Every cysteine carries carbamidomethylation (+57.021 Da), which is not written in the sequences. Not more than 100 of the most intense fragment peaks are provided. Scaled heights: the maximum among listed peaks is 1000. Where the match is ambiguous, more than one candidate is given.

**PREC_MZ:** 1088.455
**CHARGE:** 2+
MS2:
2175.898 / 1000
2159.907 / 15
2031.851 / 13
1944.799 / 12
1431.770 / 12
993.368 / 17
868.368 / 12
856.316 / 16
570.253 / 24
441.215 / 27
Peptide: GSSSFECTHYSSYLEYMK
ID confidence: highly likely, 90%
Alternatives: none found
Modified residues: only the fixed ones; Elemental formula: C95H134N22O33S2; Bond coverage: 6 of 17; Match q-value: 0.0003; From protein: Catechol O-methyltransferase (Comt, O88587); Location: 228-245; Species: Mus musculus; Precursor neutral mass: 2174.895 Da; Stretches of unproven order: G1-S2, S4-T8, Y10-L14, Y16-K18
Annotation:
- y3, 441.22
- y4, 570.25
- b8, 856.32
- b9, 993.37
- y15, 1944.80
- y16, 2031.85
- precursor, 2175.90

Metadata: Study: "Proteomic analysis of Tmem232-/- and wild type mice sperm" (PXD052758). Sample from Mus musculus. Cleavage enzyme: trypsin. Measurements were performed with timsTOF Pro as the instrument. These are deconvoluted peaks, so an ion of higher charge, the precursor included, can appear at its 1+ m/z.